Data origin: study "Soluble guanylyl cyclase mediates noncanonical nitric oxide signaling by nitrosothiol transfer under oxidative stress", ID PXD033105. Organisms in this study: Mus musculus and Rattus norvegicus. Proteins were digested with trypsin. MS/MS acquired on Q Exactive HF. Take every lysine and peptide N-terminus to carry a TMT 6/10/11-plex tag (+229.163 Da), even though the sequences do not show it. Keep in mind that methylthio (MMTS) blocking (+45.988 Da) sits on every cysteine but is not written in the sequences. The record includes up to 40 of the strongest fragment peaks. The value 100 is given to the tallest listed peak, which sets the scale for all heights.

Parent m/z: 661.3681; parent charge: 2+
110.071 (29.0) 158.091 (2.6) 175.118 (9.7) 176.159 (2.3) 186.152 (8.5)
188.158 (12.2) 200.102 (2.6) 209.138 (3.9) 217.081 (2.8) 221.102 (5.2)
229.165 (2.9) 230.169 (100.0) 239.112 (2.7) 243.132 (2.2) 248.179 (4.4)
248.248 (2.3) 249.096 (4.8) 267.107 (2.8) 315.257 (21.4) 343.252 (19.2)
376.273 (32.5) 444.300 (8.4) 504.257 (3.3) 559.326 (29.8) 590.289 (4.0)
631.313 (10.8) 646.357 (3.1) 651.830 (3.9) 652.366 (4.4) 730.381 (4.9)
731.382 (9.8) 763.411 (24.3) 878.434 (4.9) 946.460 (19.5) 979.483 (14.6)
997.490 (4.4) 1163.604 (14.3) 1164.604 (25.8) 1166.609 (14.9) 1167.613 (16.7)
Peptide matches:
1. ITDSGQDK (0.98)
Formula: C50[13C]8H98N12[15N]2O20
Monoisotopic mass: 1320.7291 Da
Share of listed intensity explained: 57%
Backbone bonds with an ion: 5 of 7
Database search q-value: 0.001
Precursor neutral mass: 1320.722 Da
Fragment annotation: 230.169 (intact tag) | 376.273 (y1) | 559.326 (b3) | 763.411 (y5) | 315.257 (a1) | 946.460 (b7) | 343.252 (b1) | 979.483 (y7) | 444.300 (b2) | 878.434 (y6) | 652.366 (parent-H2O++) | 646.357 (b4)